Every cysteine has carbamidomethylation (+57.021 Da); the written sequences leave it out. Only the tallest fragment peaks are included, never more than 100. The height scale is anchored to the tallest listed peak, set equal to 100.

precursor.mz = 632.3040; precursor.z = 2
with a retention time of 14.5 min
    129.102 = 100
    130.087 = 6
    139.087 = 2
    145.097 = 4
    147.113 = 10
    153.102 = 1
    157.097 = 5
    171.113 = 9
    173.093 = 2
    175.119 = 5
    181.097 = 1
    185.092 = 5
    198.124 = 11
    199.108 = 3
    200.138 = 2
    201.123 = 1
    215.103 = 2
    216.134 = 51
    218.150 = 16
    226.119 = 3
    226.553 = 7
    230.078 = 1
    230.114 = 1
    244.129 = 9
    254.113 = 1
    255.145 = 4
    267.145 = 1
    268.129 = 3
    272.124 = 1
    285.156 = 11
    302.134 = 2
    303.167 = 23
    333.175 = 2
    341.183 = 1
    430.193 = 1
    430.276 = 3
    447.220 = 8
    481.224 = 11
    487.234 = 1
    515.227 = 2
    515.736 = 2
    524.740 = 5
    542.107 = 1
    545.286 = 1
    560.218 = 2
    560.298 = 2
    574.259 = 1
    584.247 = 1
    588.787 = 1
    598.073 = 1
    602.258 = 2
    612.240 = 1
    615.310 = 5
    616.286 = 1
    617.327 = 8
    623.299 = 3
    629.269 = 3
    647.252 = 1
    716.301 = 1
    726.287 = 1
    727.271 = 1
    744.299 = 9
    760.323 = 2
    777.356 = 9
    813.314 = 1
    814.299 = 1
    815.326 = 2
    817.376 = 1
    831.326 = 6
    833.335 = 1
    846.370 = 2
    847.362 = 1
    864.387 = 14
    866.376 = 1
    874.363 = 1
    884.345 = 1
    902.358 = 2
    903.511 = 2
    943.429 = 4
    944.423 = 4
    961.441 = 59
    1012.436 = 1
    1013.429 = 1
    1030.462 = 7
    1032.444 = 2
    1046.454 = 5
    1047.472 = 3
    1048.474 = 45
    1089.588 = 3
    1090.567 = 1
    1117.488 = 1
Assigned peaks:
- 147.11: y1 +K
- 218.15: y2 +A
- 333.18: y3 +D
- 447.22: y4 +N
- 560.30: y5 +L
- 617.33: y6 +G
- 777.36: y7 +C
- 864.39: y8 +S
- 961.44: y9 +P
- 481.22: y9^2+
- 1048.47: y10 +S
- 524.74: y10^2+
- 588.79: y11^2+ +K
- 216.13: b2 +SK
- 303.17: b3 +S
- 1046.45: b10
- 1117.49: b11 +A
- 129.10: y1-H2O
- 130.09: y1-NH3
- 200.14: y2-H2O
- 201.12: y2-NH3
- 430.19: y4-NH3
- 760.32: y7-NH3
- 846.37: y8-H2O
- 847.36: y8-NH3
- 943.43: y9-H2O
- 944.42: y9-NH3
- 1030.46: y10-H2O
- 515.74: y10-H2O^2+
- 198.12: b2-H2O
- 199.11: b2-NH3
- 285.16: b3-H2O
- 629.27: b6-H2O
- 623.30: parent-H2O^2+
- 157.10: internal SP-CO
- 171.11: internal GL
- 185.09: internal SP
- 230.08: internal ND
- 254.11: internal SPS-H2O
- 272.12: internal SPS
- 515.23: internal PSCGL
Interpretation: SKSPSCGLNDAK
Posterior probability: 99%
Close rivals: none in contention
PTMs: only the fixed ones; Monoisotopic mass: 1262.5925 Da; Error: +0.7 ppm; Intensity explained: 80%; Backbone bonds with an ion: 11 of 11; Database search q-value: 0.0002; Protein: DUF1722 domain-containing protein (Ferpe_1642, H9UDV7); Protein positions: 105-116; Neutral mass: 1262.593 Da; Residues the ladder does not order: none

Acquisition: Taxon: Fervidobacterium pennivorans DSM 9078. Cleavage enzyme: trypsin. Acquisition instrument: Orbitrap Exploris 480.